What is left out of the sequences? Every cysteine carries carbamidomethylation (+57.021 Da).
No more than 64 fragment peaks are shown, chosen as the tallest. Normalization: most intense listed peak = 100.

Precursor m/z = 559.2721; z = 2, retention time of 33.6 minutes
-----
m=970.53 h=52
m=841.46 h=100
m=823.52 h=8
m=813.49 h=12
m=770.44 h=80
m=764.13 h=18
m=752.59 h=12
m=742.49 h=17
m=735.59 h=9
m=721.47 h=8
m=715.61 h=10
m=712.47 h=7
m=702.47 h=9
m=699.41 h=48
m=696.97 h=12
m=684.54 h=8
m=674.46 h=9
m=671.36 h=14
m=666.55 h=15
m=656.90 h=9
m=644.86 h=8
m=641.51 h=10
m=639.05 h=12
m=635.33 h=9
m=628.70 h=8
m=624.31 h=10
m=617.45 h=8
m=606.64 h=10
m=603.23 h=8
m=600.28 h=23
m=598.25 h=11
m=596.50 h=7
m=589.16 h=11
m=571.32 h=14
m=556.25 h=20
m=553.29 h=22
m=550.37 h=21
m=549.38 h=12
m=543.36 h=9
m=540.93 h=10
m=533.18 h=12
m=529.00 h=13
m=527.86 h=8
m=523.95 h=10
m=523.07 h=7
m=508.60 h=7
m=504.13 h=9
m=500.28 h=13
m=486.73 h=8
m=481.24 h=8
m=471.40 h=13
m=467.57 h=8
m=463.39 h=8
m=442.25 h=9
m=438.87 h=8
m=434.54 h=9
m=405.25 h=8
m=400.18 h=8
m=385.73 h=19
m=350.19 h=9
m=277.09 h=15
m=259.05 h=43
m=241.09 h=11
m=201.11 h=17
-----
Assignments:
277.09  y(2)
400.18  b(4)
471.40  b(5)
600.28  b(6)
699.41  b(7)
770.44  b(8)
841.46  b(9)
970.53  b(10)
500.28  y(5)-H2O
823.52  b(9)-H2O
742.49  a(8)
813.49  a(9)
550.37  p-H2O++
Putative IDs:
#1 KAAEAEVAAEE	0.99
Elemental formula: C46H76N12O20
Calculated monoisotopic mass: 1116.5299 Da
Precursor mass error: -0.2 ppm
Backbone bonds with an ion: 7 of 10
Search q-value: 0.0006
Protein match: NADH dehydrogenase [ubiquinone] 1 beta subcomplex subunit 10 (NDUFB10, A0ABM5F100)

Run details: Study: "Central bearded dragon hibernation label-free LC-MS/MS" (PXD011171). The origin of the sample is Pogona vitticeps. Tissue homogenized in RIPA buffer with protease inhibitors, trypsin digestion, nanoLC C18 60 min gradient, Orbitrap Fusion Lumos positive DDA, HCD with ion-trap MS2, label-free quantification, Mascot search. The peptides result from digestion with trypsin. Acquisition instrument: Orbitrap Fusion Lumos. Low-resolution MS/MS; allow 0.5 m/z on fragment masses.